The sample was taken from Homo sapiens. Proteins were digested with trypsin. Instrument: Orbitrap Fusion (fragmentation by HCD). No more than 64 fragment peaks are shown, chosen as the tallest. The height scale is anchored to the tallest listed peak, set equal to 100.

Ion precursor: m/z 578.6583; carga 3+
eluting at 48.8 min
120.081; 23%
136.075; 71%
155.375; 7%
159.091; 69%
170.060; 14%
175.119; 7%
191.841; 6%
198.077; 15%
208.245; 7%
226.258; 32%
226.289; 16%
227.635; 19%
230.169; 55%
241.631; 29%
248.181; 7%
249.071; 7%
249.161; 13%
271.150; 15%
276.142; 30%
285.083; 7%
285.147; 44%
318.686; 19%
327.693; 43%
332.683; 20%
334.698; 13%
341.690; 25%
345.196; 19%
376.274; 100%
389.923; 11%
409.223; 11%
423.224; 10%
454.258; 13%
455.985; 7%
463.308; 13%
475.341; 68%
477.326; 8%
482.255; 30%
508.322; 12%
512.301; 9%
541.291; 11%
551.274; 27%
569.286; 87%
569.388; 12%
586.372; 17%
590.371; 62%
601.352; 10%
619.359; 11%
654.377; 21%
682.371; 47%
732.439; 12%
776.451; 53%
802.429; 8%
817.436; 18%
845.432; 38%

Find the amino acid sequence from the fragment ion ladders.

Taking the precursor at m/z 578.6583 with its charge of 3+, we get a neutral mass of 1732.953 Da.

In the y series, reading runs from the C-terminus and begins at water plus a proton (19.018):
y1 376.274: +357.256 = K(+229.16)
y2 475.341: +99.067 = V
y3 590.371: +115.030 = D
y4 776.451: +186.080 = W
Beyond the last y ion, up to the whole peptide (MH+): 957.51 = a gap, not read here

The b ions, taken from the N-terminus, build up from a proton (1.007):
b1 345.196: +344.189 = D with the terminal +229.16
b2 482.255: +137.059 = H
b3 569.286: +87.031 = S
b4 682.371: +113.085 = L/I
b5 845.432: +163.061 = Y

b 845.432 plus y 776.451 differs from the neutral mass plus two protons by 113.08 = L/I

The match is (tmt)-DHSIYIWDVK(tmt) (calculated mass 1732.955 Da). Note that the steps do not separate L from I.

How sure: 0.99
Fragment matches: 136.075: imm(Y), 159.091: imm(W), 230.169: cleaved tag, 241.631: b2++, 276.142: b3-H2O++, 285.147: b3++, 332.683: b4-H2O++, 341.690: b4++, 345.196: b1, 376.274: y1, 423.224: b5++, 454.258: a2, 475.341: y2, 482.255: b2, 541.291: a3, 551.274: b3-H2O, 569.286: b3, 590.371: y3, 654.377: a4, 682.371: b4, 776.451: y4, 817.436: a5, 845.432: b5